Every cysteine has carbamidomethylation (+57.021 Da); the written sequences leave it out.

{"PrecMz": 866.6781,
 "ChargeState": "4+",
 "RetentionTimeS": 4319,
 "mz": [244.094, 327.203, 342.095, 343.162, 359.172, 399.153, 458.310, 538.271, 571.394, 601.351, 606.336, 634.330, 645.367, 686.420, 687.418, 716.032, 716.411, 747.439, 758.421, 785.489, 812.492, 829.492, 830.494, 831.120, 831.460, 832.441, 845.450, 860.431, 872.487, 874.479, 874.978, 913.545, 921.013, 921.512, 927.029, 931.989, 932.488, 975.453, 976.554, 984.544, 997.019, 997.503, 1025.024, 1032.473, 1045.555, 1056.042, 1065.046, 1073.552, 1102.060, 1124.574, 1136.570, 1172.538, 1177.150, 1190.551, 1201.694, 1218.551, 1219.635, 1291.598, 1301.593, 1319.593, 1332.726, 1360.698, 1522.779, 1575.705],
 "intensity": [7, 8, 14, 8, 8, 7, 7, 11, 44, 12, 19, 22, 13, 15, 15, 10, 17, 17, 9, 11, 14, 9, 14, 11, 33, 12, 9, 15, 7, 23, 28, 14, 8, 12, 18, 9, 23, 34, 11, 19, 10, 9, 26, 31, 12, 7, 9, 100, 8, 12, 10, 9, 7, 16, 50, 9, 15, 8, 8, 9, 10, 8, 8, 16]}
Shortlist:
* SRLNYPENGWTPGEDSYREWIQVDLGLLR - 90%
Modified residues: none | Formula: C155H231N43O48 | Theoretical neutral mass: 3462.6957 Da | Error: -3.6 ppm | Share of listed intensity explained: 37% | Protein: Neuropilin-1 (NRP1, O14786) | Residues: 306-334 | Species: Homo sapiens | Neutral mass: 3462.683 Da | Stretches of unproven order: S1-Y5, P6-E7, N8-T11, G13-E14, S16-I21, G26-R29
Peaks accounted for: 1073.552 y(18)++ | 571.394 y(5)+ | 874.978 y(14)++ isotope | 1025.024 y(17)++ | 874.479 y(14)++ | 634.330 b(5)+ | 606.336 a(5)+ | 860.431 b(7)+ | 686.420 y(6)+ | 913.545 y(8)+ | 785.489 y(7)+ | 716.032 y(18)+++ | 1065.046 y(18)-NH3++ | 931.989 y(15)++ | 343.162 int. QVD | 1301.593 b(11)-NH3+ | 399.153 int. PGED | 458.310 y(4)+

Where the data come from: Material from Homo sapiens was analysed. Conditions of this sample: strain: MDA-MB-231; material: conditioned medium (secretome); health: breast cancer; time: 48 h conditioning. The proteins were cleaved with trypsin. Acquired on Q Exactive HF.